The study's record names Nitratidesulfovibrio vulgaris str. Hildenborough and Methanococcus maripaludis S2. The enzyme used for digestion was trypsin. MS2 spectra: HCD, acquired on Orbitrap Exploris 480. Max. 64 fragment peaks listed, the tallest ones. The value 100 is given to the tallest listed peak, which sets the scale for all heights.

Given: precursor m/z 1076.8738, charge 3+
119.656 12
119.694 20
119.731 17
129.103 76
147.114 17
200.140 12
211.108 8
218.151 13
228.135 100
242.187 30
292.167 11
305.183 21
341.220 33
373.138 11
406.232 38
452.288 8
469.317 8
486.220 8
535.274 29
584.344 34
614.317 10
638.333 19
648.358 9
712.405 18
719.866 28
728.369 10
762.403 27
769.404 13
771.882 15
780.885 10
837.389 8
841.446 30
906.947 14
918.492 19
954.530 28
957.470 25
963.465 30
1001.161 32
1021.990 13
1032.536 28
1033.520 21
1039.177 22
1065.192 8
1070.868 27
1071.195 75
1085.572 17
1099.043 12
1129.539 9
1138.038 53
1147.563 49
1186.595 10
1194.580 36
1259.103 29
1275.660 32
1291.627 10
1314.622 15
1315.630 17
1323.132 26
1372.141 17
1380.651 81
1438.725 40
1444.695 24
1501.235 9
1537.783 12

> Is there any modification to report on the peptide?
No, nothing to report.

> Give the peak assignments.
147.114 y1; 218.151 y2; 305.183 y3; 406.232 y4; 535.274 y5; 648.358 y6; 762.403 y7; 918.492 y9; 1032.536 y10; 1147.563 y11; 1275.660 y12; 638.333 y12(2+); 1438.725 y13; 719.866 y13(2+); 1537.783 y14; 769.404 y14(2+); 906.947 y17(2+); 957.470 y18(2+); 1021.990 y19(2+); 1138.038 y21(2+); 1194.580 y22(2+); 1259.103 y23(2+); 1323.132 y24(2+); 1380.651 y25(2+); 1444.695 y26(2+); 963.465 y26(3+); 1501.235 y27(2+); 1001.161 y27(3+); 1039.177 y28(3+); 228.135 b2; 341.220 b3; 469.317 b4; 584.344 b5; 712.405 b6; 841.446 b7; 954.530 b8; 1085.572 b9; 780.885 b14(2+); 1099.043 b19(2+); 129.103 y1-H2O; 1314.622 y24-NH3(2+); 1372.141 y25-NH3(2+); 211.108 b2-NH3; 452.288 b4-NH3; 728.369 b13-H2O(2+); 771.882 b14-H2O(2+); 200.140 a2; 1070.868 parent-H2O(3+); 1071.195 parent-NH3(3+); 242.187 int. LK; 292.167 int. YK; 373.138 int. DQE; 486.220 int. DQEI

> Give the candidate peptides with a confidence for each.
{"INLKDQEIMTETGSMVYKDNGVNIETSAK": "99%"}